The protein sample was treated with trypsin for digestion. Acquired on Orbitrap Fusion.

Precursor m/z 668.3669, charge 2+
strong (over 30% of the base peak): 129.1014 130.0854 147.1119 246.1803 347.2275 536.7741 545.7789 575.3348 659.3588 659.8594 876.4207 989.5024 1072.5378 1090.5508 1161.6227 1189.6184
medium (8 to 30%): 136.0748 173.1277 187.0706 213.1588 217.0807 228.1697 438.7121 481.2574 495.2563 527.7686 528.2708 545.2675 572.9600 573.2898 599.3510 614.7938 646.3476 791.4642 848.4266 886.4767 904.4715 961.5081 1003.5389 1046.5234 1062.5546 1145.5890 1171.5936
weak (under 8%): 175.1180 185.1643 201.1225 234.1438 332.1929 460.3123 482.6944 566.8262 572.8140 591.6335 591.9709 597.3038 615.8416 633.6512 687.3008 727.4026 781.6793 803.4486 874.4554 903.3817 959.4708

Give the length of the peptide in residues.
Its length is 12 residues.

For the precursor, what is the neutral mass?
1334.719 Da; that is (m/z − 1.00728) times 2.

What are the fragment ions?
y(1)-H2O (129.10), y(1)-NH3 (130.09), y(1) (147.11), internal TV-CO (173.13), b(2) (187.07), internal TV (201.12), internal DT (217.08), y(2)-H2O (228.17), y(2) (246.18), y(3) (347.23), b(8)++ (438.71), y(4) (460.31), b(9)++ (495.26), b(10)-H2O++ (536.77), b(5) (545.27), b(10)++ (545.78), y(10)-NH3++ (566.83), y(10)++ (575.33), precursor-H2O++ (659.36), precursor-NH3++ (659.86), y(7) (791.46), a(8) (848.43), b(8) (876.42), a(9) (961.51), b(9) (989.50), a(10) (1062.55), b(10)-H2O (1072.54), b(10) (1090.55), a(11) (1161.62), b(11) (1189.62)

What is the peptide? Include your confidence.
ADTTRPSFITVK
Match confidence: 99%

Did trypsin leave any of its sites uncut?
Count: 0.

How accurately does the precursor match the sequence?
Against the calculated m/z of 668.3670, the error is -0.1 ppm.

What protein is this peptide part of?
Transketolase (tkt, A0A3E2VJ47, Enterocloster citroniae), residues 234 to 245; the same sequence is also encoded elsewhere (other genes: 1).